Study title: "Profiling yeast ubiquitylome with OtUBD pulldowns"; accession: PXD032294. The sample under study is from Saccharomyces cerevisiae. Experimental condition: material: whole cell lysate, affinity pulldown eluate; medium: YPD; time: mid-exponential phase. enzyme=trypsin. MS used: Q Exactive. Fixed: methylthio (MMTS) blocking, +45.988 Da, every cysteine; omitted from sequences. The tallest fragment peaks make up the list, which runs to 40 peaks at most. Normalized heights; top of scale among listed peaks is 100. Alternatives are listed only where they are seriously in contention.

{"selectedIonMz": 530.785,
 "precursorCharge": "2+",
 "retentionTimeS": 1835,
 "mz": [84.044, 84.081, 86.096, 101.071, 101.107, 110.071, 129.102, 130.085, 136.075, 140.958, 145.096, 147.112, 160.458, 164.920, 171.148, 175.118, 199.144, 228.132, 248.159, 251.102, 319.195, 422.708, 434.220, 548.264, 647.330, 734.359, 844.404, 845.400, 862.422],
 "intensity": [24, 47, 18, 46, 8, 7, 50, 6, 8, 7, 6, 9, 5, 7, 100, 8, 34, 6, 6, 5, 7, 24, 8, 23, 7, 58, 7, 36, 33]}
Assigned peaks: 147.112 y1, 248.159 y2, 319.195 y3, 434.220 y4, 548.264 y5, 647.330 y6, 734.359 y7, 862.422 y8, 199.144 b2, 129.102 y1-18, 130.085 y1-17, 844.404 y8-18, 845.400 y8-17, 422.708 y8-18^2, 171.148 a2, 228.132 internal VQ, 84.044 imm(Q-17), 84.081 imm(K-17), 101.071 imm(Q), 101.107 imm(K)
Best candidate: VVQSVNDATK
Certainty: confident, 99%
Molecular formula: C44H77N13O17
Share of listed intensity explained: 88%
Bonds covered: 8 of 9
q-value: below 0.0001
Protein: Probable serine/threonine-protein kinase HSL1 (HSL1, P34244)
Residues: 45-54
Species: Saccharomyces cerevisiae
Measured neutral mass: 1059.555 Da